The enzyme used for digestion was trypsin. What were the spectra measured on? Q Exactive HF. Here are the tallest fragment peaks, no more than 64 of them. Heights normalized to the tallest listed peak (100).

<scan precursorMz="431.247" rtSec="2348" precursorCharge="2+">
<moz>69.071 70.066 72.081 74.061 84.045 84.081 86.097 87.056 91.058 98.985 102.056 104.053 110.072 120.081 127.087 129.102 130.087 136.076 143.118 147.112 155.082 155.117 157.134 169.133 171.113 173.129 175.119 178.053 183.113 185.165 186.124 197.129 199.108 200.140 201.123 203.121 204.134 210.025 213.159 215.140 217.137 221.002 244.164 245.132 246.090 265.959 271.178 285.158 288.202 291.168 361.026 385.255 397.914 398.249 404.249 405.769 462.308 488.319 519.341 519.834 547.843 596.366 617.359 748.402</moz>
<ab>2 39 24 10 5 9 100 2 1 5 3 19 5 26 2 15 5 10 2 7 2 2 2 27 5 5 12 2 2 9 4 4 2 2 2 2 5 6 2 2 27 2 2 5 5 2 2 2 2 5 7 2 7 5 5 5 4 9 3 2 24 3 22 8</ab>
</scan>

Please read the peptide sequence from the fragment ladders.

Precursor m/z 431.247, charge 2+, neutral mass 860.479 Da.

For the y series, read from the C-terminus and start from water plus a proton (19.018):
y1 175.119: +156.101 = R
y2 288.202: +113.083 = L/I
y4 488.319: +200.117 = a mass that would fit L/I + S, or T + V
y5 617.359: +129.040 = E
y6 748.402: +131.043 = M
Remainder from the last y ion to MH+: 113.08 = L/I

Partial sequence: LME<gap 200.117>LR. Each L may be isoleucine.

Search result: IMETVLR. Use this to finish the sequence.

Gap 200.117 -> TV (200.116)
The whole peptide comes to 860.479 Da, against 860.479 measured.

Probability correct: 95%
Fragment matches:
72.081  imm V
74.061  imm T
84.045  imm E-18
86.097  imm L/I
102.056  imm E
104.053  imm M
173.129  int. TV-28
175.119  y(1)
183.113  int. TV-18
185.165  int. VL-28
201.123  int. TV
213.159  int. VL
217.137  a(2)
245.132  b(2)
271.178  y(2)-17
288.202  y(2)
488.319  y(4)
617.359  y(5)
748.402  y(6)